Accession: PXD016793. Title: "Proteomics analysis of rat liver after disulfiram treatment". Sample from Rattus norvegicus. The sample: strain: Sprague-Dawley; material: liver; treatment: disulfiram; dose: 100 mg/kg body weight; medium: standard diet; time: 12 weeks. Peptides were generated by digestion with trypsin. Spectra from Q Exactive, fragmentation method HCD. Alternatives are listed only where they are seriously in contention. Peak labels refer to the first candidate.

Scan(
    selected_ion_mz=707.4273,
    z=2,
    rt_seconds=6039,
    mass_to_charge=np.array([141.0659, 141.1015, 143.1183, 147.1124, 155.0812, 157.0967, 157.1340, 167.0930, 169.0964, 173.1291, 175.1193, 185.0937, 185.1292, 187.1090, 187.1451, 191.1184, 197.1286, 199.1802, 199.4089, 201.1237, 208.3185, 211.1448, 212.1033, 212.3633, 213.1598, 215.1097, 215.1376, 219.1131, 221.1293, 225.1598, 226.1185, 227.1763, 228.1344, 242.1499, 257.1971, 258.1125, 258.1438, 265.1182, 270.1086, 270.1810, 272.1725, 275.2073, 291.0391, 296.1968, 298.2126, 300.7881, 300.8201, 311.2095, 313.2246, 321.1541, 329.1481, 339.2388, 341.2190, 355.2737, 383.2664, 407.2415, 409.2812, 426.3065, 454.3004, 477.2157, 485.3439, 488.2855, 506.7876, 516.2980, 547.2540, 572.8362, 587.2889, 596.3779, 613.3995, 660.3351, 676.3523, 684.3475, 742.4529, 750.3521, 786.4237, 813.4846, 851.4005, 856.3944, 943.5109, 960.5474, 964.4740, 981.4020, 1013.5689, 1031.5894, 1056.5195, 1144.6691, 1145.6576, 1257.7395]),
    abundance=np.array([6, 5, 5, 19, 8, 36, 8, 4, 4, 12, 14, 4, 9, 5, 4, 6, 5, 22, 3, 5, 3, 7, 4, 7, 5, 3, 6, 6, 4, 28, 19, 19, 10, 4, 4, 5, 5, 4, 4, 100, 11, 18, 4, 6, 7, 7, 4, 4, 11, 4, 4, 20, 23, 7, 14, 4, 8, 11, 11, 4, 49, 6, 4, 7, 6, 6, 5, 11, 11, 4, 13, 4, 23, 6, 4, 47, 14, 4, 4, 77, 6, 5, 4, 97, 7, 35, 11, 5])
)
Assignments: 147.1124 (y1), 157.0967 (b2), 157.1340 (internal LA-CO), 185.1292 (internal LA), 191.1184 (internal AF-CO), 199.1802 (internal LL-CO), 211.1448 (internal PI), 213.1598 (internal VL), 219.1131 (internal AF), 226.1185 (internal QP), 227.1763 (internal LL), 257.1971 (y2-H2O), 270.1810 (b3), 275.2073 (y2), 298.2126 (internal LLA), 339.2388 (internal PIK), 383.2664 (b4), 407.2415 (y7++), 426.3065 (a5), 454.3004 (b5), 485.3439 (y4), 516.2980 (y9++), 572.8362 (y10++), 596.3779 (y5-NH3), 613.3995 (y5), 742.4529 (y6), 813.4846 (y7), 943.5109 (y8-NH3), 960.5474 (y8), 1013.5689 (y9-H2O), 1031.5894 (y9), 1144.6691 (y10), 1257.7395 (y11)
Sequences that fit:
1. GVLLAFAEQPIKK (prob. 0.99)
Mods: none | Formula: C67H112N16O17 | Precursor error: +0.6 ppm | Intensity explained: 66% | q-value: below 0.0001 | Protein's organism: Rattus norvegicus